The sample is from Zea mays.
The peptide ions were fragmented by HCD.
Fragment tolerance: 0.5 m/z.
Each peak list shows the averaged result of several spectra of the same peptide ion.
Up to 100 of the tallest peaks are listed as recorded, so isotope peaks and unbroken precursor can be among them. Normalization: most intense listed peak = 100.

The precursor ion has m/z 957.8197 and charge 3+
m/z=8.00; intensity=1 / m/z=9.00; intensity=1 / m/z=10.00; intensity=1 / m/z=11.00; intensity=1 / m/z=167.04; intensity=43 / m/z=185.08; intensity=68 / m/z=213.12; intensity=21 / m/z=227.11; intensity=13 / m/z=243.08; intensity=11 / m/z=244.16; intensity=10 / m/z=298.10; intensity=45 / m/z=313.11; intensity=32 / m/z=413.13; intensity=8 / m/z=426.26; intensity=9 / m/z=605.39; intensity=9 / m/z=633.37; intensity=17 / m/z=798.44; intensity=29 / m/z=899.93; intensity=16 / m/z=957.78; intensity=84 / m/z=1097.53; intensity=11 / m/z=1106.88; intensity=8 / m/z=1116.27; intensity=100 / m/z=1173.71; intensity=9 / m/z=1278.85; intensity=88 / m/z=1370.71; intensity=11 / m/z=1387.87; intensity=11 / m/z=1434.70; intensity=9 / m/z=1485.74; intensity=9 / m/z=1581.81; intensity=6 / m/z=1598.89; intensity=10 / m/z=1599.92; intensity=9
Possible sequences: {"PSMPDIPGIEHVIDSDAALDLPSKPEK": 0.90}
Elemental formula: C126H203N31O43S
Calculated monoisotopic mass: 2870.4372 Da
Order taken from the database: D5-I6, P7-V12, S15-A17, A18-D20, L21-K27
Explained peaks:
167.04	b2-H2O
185.08	b2
298.10	b3-H2O
413.13	b4
798.44	y7
1097.53	y10
1116.27	y21 2+
1278.85	y24 2+
1370.71	y13
1387.87	y26 2+
1485.74	y14
1581.81	y15-NH3
1598.89	y15
1599.92	y15 isotope